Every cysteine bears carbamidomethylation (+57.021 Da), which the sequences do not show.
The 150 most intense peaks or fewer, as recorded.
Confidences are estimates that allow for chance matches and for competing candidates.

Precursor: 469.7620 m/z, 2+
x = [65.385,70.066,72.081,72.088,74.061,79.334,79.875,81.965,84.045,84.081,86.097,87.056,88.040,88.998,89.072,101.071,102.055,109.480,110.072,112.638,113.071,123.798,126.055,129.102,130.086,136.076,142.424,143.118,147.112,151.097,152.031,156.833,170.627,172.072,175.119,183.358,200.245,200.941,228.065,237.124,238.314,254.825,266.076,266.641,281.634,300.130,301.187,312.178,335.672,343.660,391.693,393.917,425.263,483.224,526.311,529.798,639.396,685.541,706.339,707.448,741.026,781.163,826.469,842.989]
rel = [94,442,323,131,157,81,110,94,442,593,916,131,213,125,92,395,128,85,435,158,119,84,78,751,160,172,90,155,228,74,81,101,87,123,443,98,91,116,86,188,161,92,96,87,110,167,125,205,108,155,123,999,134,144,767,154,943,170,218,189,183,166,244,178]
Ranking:
1) NGQLTIHR (high, 99%)
Formula: C39H67N15O12 | Error: +0.1 ppm | Intensity explained: 37% | From protein: glutamine--fructose-6-phosphate transaminase (isomerizing) (A0A3Q0KML9) | Position in protein: 308-315 | Organism: Schistosoma mansoni
Ions assigned: y5 = 639.40, L/I immonium = 86.10, y4 = 526.31, y1 = 175.12, Q-17 immonium = 84.05, H immonium = 110.07, Q immonium = 101.07, y2 = 312.18, b3 = 300.13, T immonium = 74.06, y3 = 425.26, a1 = 87.06, b2 = 172.07

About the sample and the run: This sample is of Schistosoma mansoni origin. Recorded for this sample: material: esophageal fragment; time: adult, 45 days after mouse infection. The digestion used trypsin.